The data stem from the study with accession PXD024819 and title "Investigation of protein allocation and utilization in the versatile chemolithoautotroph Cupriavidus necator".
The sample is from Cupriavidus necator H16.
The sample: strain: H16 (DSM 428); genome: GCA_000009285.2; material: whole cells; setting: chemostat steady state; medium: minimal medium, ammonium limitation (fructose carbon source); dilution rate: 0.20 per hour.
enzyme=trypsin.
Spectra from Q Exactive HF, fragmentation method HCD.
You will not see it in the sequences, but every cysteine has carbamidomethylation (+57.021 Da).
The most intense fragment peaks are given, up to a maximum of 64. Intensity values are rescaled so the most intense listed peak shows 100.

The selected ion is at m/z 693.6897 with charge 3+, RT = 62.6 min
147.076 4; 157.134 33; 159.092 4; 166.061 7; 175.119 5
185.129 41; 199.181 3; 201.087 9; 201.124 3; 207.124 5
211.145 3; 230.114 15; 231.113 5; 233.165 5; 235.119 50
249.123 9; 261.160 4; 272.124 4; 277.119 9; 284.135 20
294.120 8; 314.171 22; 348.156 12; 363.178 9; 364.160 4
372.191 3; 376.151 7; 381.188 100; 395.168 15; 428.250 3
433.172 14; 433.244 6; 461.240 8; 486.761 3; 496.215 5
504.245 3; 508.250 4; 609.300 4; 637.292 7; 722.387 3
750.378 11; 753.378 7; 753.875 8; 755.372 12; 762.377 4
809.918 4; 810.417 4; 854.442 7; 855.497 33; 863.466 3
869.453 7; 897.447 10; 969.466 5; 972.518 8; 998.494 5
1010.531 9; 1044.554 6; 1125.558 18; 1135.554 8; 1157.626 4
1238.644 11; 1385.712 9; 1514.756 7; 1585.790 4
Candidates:
1) LAEFLGVDVHELFIDPHQ 98%
PTMs: none
Molecular formula: C97H143N23O28
Calculated mass: 2078.0473 Da
Bonds covered: 12 of 17
Protein's organism: Cupriavidus necator
Ion assignments: y_3+ at 381.188, b_2+ at 185.129, a_2+ at 157.134, b_3+ at 314.171, y_2+ at 284.135, AEF internal at 348.156, y_3-H2O+ at 363.178, b_4+ at 461.240, y_13++ 13C at 753.875, y_9+ at 1135.554, y_7+ at 869.453, y_13++ at 753.378, a_4+ at 433.244, y_8+ at 998.494, y_4+ at 496.215, y_14++ 13C at 810.417, y_5+ at 609.300, y_3-NH3+ at 364.160, y_14++ at 809.918, GVD internal at 272.124, y_1+ at 147.076